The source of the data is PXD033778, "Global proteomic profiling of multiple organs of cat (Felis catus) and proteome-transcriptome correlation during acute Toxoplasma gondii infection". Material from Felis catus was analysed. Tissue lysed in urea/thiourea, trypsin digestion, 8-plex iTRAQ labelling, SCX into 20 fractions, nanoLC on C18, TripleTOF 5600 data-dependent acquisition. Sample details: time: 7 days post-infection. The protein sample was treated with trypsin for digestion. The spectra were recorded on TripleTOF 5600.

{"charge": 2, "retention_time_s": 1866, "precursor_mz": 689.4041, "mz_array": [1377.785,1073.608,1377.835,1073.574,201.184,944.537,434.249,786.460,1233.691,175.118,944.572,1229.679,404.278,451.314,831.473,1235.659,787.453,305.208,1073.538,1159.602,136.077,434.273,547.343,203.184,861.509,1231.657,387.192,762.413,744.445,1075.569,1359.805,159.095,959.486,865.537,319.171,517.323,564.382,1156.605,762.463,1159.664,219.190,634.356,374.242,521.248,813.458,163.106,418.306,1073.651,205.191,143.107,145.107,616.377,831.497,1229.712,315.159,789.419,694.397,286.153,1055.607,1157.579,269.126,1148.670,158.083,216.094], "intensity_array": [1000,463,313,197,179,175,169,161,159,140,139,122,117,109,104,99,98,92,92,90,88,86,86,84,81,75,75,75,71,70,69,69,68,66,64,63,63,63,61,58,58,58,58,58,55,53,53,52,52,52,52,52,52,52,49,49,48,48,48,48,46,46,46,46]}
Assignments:
| m/z | ion |
|---|---|
| 175.118 | y1 |
| 616.377 | y5 |
| 744.445 | y6 |
| 831.473 | y7 |
| 944.537 | y8 |
| 434.249 | b1 |
| 547.343 | b2 |
| 861.509 | b5 |
| 286.153 | y2-NH3 |
| 387.192 | y3-NH3 |
| 813.458 | y7-H2O |
Match: [+304.2054]-ELSQVLTQR - very strong, 99%
Molecular formula: C52[13C]7H104N17[15N]O19 | Calculated mass: 1376.7930 Da | Error: +0.4 ppm | Intensity explained: 16% | Bonds covered: 6 of 8 | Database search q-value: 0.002 | Protein's organism: Felis catus | Measured neutral mass: 1376.794 Da | Residues whose order the peaks leave open: L6-Q8